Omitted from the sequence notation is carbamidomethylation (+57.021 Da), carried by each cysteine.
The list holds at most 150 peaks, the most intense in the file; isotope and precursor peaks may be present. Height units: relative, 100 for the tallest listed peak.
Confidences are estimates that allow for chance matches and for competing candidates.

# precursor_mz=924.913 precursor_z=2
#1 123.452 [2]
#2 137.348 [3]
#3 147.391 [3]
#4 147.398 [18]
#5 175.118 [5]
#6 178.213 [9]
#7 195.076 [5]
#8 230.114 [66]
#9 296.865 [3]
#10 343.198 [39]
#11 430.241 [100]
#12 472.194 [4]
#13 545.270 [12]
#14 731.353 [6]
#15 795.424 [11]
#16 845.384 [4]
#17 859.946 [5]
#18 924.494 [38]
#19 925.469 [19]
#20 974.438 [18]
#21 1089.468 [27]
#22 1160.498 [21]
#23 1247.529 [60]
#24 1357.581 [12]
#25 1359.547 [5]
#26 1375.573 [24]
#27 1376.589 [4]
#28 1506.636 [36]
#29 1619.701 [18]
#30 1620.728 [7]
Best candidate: TQLMQSADENWDPTGR [99%]
Mods: none
Elemental formula: C76H117N23O29S
Monoisotopic mass: 1847.8108 Da
Explained intensity: 77%
Cleavages seen: 12 of 15
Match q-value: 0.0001
Precursor neutral mass: 1847.811 Da
Fragment matches: y1 = 175.118, b2 = 230.114, b3 = 343.198, y4 = 430.241, y5 = 545.270, y6 = 731.353, y7 = 845.384, y8 = 974.438, y9 = 1089.468, y10 = 1160.498, y11 = 1247.529, y12-H2O = 1357.581, y12 = 1375.573, y13 = 1506.636, y14 = 1619.701

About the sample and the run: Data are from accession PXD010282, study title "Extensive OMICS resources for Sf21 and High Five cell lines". Organisms in this study: Spodoptera frugiperda and Trichoplusia ni. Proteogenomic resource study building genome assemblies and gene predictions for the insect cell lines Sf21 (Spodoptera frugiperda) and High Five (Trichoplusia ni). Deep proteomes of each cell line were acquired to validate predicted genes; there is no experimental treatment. Recorded for this sample: strain: High Five; material: cells; extract: tryptic peptides, high pH reversed-phase prefractionated; method: MaxQuant Andromeda peak list, HCD FTMS. The digest was prepared with trypsin. These are deconvoluted peaks, so an ion of higher charge, the precursor included, can appear at its 1+ m/z.